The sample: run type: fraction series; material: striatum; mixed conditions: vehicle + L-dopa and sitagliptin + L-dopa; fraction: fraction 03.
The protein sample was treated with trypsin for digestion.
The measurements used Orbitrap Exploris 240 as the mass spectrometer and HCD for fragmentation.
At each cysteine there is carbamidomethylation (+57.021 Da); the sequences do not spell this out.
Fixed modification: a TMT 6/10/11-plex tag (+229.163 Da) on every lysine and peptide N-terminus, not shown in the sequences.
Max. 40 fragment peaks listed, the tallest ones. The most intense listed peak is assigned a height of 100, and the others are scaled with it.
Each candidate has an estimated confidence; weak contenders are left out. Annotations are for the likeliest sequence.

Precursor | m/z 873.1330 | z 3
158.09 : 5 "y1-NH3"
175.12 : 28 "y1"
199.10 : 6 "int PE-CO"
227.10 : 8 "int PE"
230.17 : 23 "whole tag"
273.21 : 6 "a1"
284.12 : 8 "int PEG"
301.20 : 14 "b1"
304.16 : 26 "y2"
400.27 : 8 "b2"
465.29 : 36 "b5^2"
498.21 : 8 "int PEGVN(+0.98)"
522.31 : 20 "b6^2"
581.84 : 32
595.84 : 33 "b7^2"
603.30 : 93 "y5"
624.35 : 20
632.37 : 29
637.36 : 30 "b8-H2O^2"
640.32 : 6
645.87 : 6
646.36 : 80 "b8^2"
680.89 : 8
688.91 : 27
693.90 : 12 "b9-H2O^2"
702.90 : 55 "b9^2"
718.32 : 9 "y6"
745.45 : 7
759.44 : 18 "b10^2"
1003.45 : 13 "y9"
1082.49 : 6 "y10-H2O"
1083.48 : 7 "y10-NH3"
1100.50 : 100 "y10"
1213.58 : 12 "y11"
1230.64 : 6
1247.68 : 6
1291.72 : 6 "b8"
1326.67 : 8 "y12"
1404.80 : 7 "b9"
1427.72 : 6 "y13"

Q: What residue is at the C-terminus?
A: Arginine, i.e. R.

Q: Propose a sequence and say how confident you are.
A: {"AVGKDNFTLIPEGVN(+0.98)GIEER": 0.99}

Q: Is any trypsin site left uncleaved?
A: Cleavage did not occur after K4; the total is 1.

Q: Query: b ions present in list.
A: b1, b2, b5, b6, b7, b8, b9 and b10.

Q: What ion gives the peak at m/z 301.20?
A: m/z 301.20 is labelled b1, which refers to the first residue (A), charge 1+.

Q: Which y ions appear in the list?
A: y1, y2, y5, y6, y9, y10, y11, y12 and y13.